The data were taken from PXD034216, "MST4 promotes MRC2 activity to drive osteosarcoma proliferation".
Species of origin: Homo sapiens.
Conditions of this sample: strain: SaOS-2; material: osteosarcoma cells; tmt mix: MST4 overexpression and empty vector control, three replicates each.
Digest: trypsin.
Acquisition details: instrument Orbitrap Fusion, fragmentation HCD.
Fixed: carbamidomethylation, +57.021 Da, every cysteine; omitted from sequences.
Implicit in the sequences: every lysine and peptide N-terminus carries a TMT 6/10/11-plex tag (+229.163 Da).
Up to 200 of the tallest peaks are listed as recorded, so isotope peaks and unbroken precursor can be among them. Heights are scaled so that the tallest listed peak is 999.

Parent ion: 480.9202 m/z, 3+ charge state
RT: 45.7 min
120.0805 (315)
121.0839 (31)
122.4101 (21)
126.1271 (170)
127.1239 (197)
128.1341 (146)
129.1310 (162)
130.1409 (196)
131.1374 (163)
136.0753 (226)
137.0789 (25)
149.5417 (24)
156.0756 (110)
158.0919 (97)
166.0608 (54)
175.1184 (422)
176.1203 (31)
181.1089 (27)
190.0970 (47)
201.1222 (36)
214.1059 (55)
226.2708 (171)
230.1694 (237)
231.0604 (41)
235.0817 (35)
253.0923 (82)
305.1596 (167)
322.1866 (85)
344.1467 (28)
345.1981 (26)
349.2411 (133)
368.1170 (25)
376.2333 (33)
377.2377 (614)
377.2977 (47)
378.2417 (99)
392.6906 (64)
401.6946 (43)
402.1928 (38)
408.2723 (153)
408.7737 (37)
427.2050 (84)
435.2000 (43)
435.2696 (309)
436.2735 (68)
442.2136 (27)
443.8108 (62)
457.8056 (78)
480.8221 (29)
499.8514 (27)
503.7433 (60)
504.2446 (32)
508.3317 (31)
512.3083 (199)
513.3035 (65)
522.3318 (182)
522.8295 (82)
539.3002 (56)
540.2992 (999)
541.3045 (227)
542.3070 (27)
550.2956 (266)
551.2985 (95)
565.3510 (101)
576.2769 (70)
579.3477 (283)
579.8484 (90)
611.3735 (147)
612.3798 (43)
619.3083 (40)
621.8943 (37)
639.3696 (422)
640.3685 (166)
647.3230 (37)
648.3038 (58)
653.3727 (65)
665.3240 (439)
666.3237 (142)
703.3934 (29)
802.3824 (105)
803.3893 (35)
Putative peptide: FYVHN(deam)DIFR
Confidence in the match: 99%
Mods: deamidation on N5; Explained intensity: 76%; Backbone bonds with an ion: 8 of 8; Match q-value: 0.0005; From protein: Ras GTPase-activating protein-binding protein 1 (G3BP1, Q13283); Taxon: Homo sapiens; Precursor neutral mass: 1439.739 Da
Marked peaks: 120.0805 (imm(F)), 121.0839 (imm(F)+i), 126.1271 (reporter), 127.1239 (reporter), 128.1341 (reporter), 129.1310 (reporter), 130.1409 (reporter), 131.1374 (reporter), 136.0753 (imm(Y)), 137.0789 (imm(Y)+i), 158.0919 (y1-NH3), 175.1184 (y1), 176.1203 (y1+i), 230.1694 (tag ion), 231.0604 (int(N(deam)D)), 253.0923 (int(HN(deam))), 305.1596 (y2-NH3), 322.1866 (y2), 344.1467 (int(N(deam)DI)), 349.2411 (a1), 368.1170 (int(HN(deam)D)), 377.2377 (b1), 378.2417 (b1+i), 392.6906 (y6-H2O^2), 401.6946 (y6^2), 402.1928 (y6^2+i), 435.2696 (y3), 436.2735 (y3+i), 503.7433 (b6^2), 504.2446 (b6^2+i), 512.3083 (a2), 540.2992 (b2), 541.3045 (b2+i), 542.3070 (b2+2i), 550.2956 (y4), 551.2985 (y4+i), 611.3735 (a3), 612.3798 (a3+i), 639.3696 (b3), 640.3685 (b3+i), 665.3240 (y5), 666.3237 (y5+i), 802.3824 (y6), 803.3893 (y6+i)